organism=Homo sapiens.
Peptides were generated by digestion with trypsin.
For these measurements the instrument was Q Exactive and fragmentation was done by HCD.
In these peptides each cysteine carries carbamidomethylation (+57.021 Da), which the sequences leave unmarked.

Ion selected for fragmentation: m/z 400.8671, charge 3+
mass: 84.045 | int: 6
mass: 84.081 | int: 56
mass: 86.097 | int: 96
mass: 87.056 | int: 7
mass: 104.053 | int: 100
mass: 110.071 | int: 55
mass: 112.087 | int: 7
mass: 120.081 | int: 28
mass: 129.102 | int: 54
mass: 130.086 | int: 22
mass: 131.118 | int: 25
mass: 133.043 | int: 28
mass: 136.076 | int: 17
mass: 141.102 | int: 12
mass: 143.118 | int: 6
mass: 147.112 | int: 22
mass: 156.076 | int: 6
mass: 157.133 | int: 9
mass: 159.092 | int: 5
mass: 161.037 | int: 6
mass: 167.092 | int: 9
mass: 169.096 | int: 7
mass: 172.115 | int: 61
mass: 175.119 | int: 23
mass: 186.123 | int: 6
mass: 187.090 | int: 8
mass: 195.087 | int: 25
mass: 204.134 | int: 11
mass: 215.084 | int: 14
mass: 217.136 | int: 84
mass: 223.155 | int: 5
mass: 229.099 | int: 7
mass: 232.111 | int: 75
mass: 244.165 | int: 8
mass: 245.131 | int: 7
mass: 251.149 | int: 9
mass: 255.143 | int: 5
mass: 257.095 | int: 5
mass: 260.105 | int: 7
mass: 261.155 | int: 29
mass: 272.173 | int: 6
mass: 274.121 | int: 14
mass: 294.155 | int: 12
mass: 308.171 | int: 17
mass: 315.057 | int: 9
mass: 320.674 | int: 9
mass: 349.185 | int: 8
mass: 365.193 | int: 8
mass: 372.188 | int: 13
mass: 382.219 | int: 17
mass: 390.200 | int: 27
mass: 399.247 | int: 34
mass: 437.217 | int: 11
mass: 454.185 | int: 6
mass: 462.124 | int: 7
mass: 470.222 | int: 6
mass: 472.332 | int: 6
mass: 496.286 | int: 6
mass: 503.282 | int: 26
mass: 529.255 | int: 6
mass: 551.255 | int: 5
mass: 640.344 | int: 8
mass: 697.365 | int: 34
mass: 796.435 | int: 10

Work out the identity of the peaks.
  147.11 y1+ +K
  204.13 y2+ +G
  261.16 y3+ +G
  390.20 y4+ +E
  503.28 y5+ +L
  640.34 y6+ +H
  320.67 y6++
  697.37 y7+ +G
  349.19 y7++
  796.44 y8+ +V
  245.13 b2+ +ML
  129.10 y1-H2O+
  130.09 y1-NH3+
  186.12 y2-H2O+
  372.19 y4-H2O+
  187.09 y4-NH3++
  470.22 y9-NH3++
  217.14 a2+
  167.09 int GH-CO
  195.09 int GH
  223.16 int HL-CO
  232.11 int CV-CO
  251.15 int HL
  260.11 int CV
  274.12 int LC
  294.16 int VGH
  308.17 int GHL
  437.22 int GHLE
  454.19 int CVGH
  84.05 immonium E-H2O
  84.08 immonium K-NH3
  86.10 immonium L/I
  104.05 immonium M
  110.07 immonium H
  133.04 immonium C(cam)

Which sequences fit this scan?
MLCVGHLEGGK
How sure: 99%
Next best: none close

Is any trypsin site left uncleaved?
The peptide contains none.

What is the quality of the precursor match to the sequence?
Referenced to the computed m/z of 400.8670, the error is +0.3 ppm.